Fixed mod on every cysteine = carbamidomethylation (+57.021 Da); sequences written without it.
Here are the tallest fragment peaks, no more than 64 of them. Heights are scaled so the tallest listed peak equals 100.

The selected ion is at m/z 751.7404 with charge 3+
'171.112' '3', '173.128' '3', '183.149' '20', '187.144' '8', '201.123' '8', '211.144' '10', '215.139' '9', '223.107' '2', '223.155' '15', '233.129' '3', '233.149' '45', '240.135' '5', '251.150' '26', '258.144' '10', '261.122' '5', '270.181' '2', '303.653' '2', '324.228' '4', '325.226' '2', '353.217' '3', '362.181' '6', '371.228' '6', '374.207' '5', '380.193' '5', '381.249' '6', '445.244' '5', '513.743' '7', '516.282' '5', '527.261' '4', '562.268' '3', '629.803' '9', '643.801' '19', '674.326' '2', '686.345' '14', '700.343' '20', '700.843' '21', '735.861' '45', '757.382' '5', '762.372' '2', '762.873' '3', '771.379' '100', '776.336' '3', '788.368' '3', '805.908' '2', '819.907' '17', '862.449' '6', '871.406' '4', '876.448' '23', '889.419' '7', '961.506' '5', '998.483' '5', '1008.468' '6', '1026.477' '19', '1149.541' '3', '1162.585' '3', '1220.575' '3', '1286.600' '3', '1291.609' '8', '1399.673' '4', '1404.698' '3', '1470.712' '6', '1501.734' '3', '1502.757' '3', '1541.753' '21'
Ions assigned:
233.15,y2
251.15,b2
380.19,b3
527.26,b4
674.33,b5
788.37,b6
889.42,b7
1026.48,b8
513.74,b8^2+
562.27,b9^2+
1286.60,b10
643.80,b10^2+
1399.67,b11
700.34,b11^2+
1470.71,b12
735.86,b12^2+
1541.75,b13
771.38,b13^2+
819.91,b14^2+
876.45,b15^2+
961.51,b17^2+
215.14,y2-18
371.23,y4-18
362.18,b3-18
871.41,b7-18
1008.47,b8-18
762.37,b13-18^2+
762.87,b13-17^2+
223.16,a2
998.48,a8
171.11,internal-LG
173.13,internal-VT-28
183.15,internal-PI-28
201.12,internal-VT
211.14,internal-PI
233.13,internal-PY-28
240.14,internal-AAP
258.14,internal-GVT
261.12,internal-PY
270.18,internal-LGV
324.23,internal-PIL
353.22,internal-IAAP
374.21,internal-PYI
381.25,internal-PILG
445.24,internal-PYIA
516.28,internal-PYIAA
700.84,b11^2+ M+1
Candidate sequences:
#1 HLEFFNTHPYIAAPILGVTL: 99%
Mods: none | Chemical formula: C109H161N25O27 | Calculated monoisotopic mass: 2252.1994 Da | Error: -0.0 ppm | Explained intensity: 87% | From protein: PTS mannose/fructose/sorbose transporter family subunit IID (IGS65_009085, A0AAX1K2R3) | Measured neutral mass: 2252.199 Da | Peptide ends: one end was not made by the enzyme

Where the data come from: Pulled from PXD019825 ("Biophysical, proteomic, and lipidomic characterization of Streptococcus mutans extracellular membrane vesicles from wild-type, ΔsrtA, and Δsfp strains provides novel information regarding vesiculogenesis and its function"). Source species: Streptococcus mutans serotype C. Streptococcus mutans wild type and deletion mutants of sortase A and the 4'-phosphopantetheinyl transferase Sfp were compared. These runs are the proteomes of cytoplasmic membrane preparations from each strain. The design tests how the gene deletions change the membrane proteome. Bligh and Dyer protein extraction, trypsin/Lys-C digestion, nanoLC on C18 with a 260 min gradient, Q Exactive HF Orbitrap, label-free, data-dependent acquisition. Recorded for this sample: material: cytoplasmic membrane; medium: Terleckyj defined medium; genotype: wild type. For digestion, trypsin was used. The data come from Q Exactive HF.